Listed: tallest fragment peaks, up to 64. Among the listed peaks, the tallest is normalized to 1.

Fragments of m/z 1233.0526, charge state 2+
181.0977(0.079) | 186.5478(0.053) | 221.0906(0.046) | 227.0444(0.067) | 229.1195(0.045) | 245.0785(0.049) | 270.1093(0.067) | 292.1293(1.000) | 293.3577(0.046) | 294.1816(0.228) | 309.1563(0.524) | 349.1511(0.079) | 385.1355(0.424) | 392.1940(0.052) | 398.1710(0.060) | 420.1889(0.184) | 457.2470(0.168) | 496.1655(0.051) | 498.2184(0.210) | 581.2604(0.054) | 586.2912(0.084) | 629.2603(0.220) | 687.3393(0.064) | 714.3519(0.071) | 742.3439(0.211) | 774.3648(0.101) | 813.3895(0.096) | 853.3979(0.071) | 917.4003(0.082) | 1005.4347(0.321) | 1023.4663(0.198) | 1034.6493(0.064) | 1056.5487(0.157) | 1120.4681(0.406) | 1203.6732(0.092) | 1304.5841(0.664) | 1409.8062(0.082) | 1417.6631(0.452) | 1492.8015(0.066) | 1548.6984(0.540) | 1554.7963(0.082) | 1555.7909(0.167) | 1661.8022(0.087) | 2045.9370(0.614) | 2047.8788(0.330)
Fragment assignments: 294.1816 y(2) +FK, 457.2470 y(3) +Y, 586.2912 y(4) +E, 687.3393 y(5) +T, 774.3648 y(6) +S, 1005.4347 y(8) +C[Carbamidomethyl]A, 1120.4681 y(9) +D, 1304.5841 y(11) +AL, 1417.6631 y(12) +L, 1548.6984 y(13) +M, 1661.8022 y(14) +I, 2045.9370 y(18), 1023.4663 y(18)++, 292.1293 b(3) +AGY, 420.1889 b(4) +Q, 917.4003 b(9), 392.1940 a(4), 221.0906 int GY, 229.1195 int DI, 270.1093 int PGD, 349.1511 int GYQ, 385.1355 int PGDD, 398.1710 int QPGD, 498.2184 int PGDDI, 629.2603 int PGDDIM
Suggested sequence: AGYQPGDDIMLALDC[Carbamidomethyl]ASTEYFK
Assignment confidence: 0.99
Modifications: carbamidomethylation on C15
Error: -0.8 ppm
Share of listed intensity explained: 73%
Bonds covered: 13 of 21
Neutral mass: 2464.091 Da

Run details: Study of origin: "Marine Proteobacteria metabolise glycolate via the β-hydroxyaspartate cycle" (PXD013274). Organism(s): Paracoccus denitrificans PD1222. Experimental condition: strain: PD1222; material: cells; time: mid-exponential phase; extract: SDS lysate, tryptic peptides (SP3). The protease used was trypsin. The mass spectrometer used for acquisition was Q Exactive.